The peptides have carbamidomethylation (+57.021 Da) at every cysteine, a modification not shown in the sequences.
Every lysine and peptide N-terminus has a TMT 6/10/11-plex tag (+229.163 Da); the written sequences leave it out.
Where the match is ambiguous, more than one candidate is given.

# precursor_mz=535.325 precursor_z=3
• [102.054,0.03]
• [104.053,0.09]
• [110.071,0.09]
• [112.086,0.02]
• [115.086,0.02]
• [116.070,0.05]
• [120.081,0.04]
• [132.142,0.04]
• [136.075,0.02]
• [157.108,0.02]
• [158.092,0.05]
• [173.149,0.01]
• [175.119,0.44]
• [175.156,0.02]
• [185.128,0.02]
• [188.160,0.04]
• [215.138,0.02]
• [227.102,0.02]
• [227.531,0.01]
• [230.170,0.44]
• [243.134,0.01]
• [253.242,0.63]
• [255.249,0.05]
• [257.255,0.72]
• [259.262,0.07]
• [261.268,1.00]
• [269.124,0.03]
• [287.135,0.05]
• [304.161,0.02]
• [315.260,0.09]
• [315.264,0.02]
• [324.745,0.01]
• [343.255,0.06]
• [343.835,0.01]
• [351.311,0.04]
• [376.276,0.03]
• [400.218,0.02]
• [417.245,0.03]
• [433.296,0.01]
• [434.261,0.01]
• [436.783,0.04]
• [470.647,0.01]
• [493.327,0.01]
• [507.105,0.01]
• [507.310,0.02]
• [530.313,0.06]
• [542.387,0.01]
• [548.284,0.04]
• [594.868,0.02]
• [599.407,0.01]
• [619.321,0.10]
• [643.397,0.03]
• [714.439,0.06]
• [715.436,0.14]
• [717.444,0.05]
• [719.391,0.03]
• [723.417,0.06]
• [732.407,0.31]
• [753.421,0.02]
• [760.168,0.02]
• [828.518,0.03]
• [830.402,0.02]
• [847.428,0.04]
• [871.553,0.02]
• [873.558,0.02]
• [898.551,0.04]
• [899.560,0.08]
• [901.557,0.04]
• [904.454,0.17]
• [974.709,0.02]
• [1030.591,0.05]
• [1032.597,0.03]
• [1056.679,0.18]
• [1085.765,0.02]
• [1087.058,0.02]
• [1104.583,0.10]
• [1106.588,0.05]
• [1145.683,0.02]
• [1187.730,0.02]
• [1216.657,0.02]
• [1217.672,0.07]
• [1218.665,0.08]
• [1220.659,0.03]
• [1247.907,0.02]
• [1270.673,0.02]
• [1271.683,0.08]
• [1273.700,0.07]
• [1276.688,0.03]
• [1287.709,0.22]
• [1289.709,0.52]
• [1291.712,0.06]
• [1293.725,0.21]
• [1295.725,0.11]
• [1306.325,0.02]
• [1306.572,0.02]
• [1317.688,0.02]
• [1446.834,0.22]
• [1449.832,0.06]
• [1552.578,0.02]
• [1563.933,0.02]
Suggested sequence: IKGDIAMLER
Confidence: very strong
Monoisotopic mass: 1602.9533 Da; Matched intensity: 30%; Cleavages seen: 9 of 9; Source protein: Lamin B (MGAL_10B030651, A0A8B6EC67)
Fragment ions: 175.119 y1; 230.170 tag ion; 732.407 y6; 1056.679 b6; 904.454 y8; 715.436 b9++; 619.321 y5; 315.260 a1; 104.053 immonium M; 530.313 int KGD; 343.255 b1; 287.135 y2-NH3; 158.092 y1-NH3; 548.284 y4; 436.783 b4++; 847.428 y7; 417.245 y3; 643.397 int KGDI; 102.054 immonium E; 1187.730 b7; 400.218 y3-NH3; 304.161 y2; 830.402 y7-NH3; 112.086 immonium R-NH3; 157.108 y1-H2O; 493.327 b5++

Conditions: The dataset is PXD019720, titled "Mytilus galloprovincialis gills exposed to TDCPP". The specimen is from Mytilus galloprovincialis. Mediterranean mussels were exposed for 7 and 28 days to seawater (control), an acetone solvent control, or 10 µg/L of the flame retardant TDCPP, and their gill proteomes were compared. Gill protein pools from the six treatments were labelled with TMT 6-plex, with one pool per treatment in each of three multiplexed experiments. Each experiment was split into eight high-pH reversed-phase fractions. The sample: run type: fraction series; material: gills; mixed conditions: control, solvent control (acetone) and TDCPP 10 µg/L at 7 and 28 days; extract: high pH reversed-phase peptide fraction; fraction: fraction 6. Digest: trypsin. Acquisition was done on LTQ Orbitrap Elite.